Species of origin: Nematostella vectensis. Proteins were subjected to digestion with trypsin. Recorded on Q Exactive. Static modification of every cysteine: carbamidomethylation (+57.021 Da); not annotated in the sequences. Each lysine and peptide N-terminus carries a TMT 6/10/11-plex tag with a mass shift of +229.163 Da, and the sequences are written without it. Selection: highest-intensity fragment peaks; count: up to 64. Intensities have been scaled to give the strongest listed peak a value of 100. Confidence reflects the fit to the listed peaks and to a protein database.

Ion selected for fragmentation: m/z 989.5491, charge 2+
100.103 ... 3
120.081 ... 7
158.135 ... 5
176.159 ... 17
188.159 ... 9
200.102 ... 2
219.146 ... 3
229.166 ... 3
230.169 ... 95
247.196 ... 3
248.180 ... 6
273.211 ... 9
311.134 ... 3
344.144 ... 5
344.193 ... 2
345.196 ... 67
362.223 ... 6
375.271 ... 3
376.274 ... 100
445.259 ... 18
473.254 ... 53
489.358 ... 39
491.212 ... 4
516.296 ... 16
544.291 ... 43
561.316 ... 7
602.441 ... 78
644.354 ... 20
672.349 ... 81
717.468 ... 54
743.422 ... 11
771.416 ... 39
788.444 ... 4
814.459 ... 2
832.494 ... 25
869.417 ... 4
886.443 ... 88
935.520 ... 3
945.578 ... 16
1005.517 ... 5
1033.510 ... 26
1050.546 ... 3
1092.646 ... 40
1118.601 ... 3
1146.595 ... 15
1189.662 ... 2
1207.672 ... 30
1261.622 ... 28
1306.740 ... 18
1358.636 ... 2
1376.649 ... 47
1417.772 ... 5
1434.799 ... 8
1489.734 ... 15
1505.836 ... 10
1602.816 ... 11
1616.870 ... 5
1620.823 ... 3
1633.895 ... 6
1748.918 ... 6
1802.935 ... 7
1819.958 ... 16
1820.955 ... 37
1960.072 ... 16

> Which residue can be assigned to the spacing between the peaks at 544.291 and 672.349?
Gap: 128.058 | Match: glutamine (Q) | Residue mass: 128.059

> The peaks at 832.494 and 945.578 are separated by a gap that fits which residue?
The match is leucine or isoleucine (L/I): gap 113.084, residue mass 113.084.

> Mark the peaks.
376.27	y1
489.36	y2
602.44	y3
717.47	y4
832.49	y5
945.58	y6
1092.65	y7
1207.67	y8
1306.74	y9
1434.80	y10
1505.84	y11
1633.90	y12
345.20	b1
473.25	b2
544.29	b3
672.35	b4
771.42	b5
886.44	b6
1033.51	b7
1146.60	b8
1261.62	b9
1376.65	b10
1489.73	b11
1602.82	b12
1189.66	y8-18
1417.77	y10-17
1616.87	y12-17
869.42	b6-17
1358.64	b10-18
445.26	a2
516.30	a3
644.35	a4
743.42	a5
1005.52	a7
1118.60	a8
200.10	internal-QA
344.14	internal-LDD
491.21	internal-DFLD
120.08	imm. F
230.17	cleaved tag

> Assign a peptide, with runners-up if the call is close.
DQAQVDFLDDLLK
Confidence in the match: 99%

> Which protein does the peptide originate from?
Peptidase M14 domain-containing protein (NEMVEDRAFT_v1g199717, A7RNH8), residues 34 to 46.

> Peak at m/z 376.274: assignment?
That peak, m/z 376.274, is y1: the last residue (K), charge 1+.

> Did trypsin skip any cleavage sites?
No missed sites.